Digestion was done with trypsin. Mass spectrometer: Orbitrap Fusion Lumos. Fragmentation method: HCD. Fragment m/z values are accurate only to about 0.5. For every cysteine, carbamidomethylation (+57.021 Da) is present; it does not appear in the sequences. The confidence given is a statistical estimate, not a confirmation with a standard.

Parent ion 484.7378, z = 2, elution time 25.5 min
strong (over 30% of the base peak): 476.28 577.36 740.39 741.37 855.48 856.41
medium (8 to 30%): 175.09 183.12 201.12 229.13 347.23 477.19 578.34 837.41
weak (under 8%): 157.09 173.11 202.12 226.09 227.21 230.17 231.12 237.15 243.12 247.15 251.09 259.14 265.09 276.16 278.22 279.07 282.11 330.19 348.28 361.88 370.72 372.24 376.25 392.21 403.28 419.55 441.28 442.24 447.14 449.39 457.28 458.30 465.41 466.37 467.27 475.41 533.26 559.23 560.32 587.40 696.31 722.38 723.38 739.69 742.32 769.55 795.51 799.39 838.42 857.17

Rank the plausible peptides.
  LDYTEATR (99%)

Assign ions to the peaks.
157.09 is y1-H2O, 175.09 is y1, 201.12 is a2, 229.13 is b2, 259.14 is y2-NH3, 276.16 is y2, 330.19 is y3-NH3, 347.23 is y3, 392.21 is b3, 476.28 is y4, 477.19 is y4 13C, 577.36 is y5, 578.34 is y5 13C, 722.38 is y6-H2O, 740.39 is y6, 741.37 is y6 13C, 837.41 is y7-H2O, 855.48 is y7, 856.41 is y7 13C

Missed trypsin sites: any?
Missed cleavages: none.

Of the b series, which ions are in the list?
b2 and b3.

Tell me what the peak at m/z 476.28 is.
mz=476.28; ion=y4; description=the last 4 residues (EATR), charge 1+

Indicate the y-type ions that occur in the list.
y1, y2, y3, y4, y5, y6 and y7.